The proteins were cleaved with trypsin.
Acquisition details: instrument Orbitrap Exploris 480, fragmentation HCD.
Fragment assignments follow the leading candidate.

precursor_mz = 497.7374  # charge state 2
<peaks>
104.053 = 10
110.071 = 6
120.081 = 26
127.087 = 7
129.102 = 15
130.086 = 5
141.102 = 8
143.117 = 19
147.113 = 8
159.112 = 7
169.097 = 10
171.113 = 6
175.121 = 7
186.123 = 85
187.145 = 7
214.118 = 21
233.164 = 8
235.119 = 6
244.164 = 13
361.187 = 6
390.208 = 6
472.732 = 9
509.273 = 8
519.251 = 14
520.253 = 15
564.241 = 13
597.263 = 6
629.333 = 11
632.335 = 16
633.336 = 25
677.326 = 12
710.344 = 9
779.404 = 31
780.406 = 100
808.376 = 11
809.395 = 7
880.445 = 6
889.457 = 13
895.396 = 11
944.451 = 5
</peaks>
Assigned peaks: 104.05 imm. M; 129.10 y1-H2O; 130.09 y1-NH3; 147.11 y1; 159.11 a2; 169.10 b2-H2O; 564.24 y5; 677.33 y6; 808.38 y7; 895.40 y8
Peptide call: VSMIGNDMK
Assignment confidence: fairly high, 90%
Next best: none close
Modifications: none
Theoretical neutral mass: 993.4623 Da
Precursor error: -2.1 ppm
Explained intensity: 17%
Bonds covered: 5 of 8
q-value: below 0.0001
Neutral mass: 993.460 Da
Order taken from the database: G5-M8
Probable co-eluting peptide: NVFIEQSR/2 at m/z 496.76, with 214.12 b2; 361.19 b3; 390.21 y3; 519.25 y4; 632.34 y5; 779.40 y6